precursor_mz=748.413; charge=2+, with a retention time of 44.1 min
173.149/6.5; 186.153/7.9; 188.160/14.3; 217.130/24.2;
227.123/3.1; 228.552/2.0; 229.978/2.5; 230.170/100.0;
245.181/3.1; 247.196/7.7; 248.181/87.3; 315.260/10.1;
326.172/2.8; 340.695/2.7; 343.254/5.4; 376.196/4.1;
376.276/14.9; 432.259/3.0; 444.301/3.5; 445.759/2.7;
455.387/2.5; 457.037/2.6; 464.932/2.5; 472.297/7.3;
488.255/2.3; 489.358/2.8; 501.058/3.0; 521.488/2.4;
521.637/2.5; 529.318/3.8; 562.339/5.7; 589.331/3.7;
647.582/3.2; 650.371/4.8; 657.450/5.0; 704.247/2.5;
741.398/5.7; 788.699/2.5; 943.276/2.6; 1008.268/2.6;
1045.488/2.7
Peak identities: [(376.276, "y(1) +K[+229.1629]"), (489.358, "y(2) +L"), (343.254, "b(1) +[+229.1629]-L"), (472.297, "b(2) +E"), (529.318, "b(3) +G"), (741.398, "b(5) +PD"), (657.450, "y(4)-H3PO4"), (315.260, "a(1)"), (444.301, "a(2)"), (230.170, "cleaved tag")]
Peptide: [+229.1629]-LEGPDVS[+79.9663]LK[+229.1629]
Estimated probability: 99%
Modifications: a TMT 6/10/11-plex tag on the N-terminus, phosphorylation on S7 and a TMT 6/10/11-plex tag on K9; Chemical formula: C58[13C]8H113N12[15N]2O22P; Monoisotopic mass: 1494.8101 Da; Explained intensity: 42%; Cleavages seen: 6 of 8; Organism: Homo sapiens; Neutral mass: 1494.811 Da; Order not shown by the fragments: P4-D5, V6-S7

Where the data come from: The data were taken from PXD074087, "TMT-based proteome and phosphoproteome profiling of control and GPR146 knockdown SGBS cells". The specimen is from Homo sapiens. Proteins were cut into peptides with trypsin. Acquisition details: instrument Orbitrap Fusion Lumos, fragmentation HCD.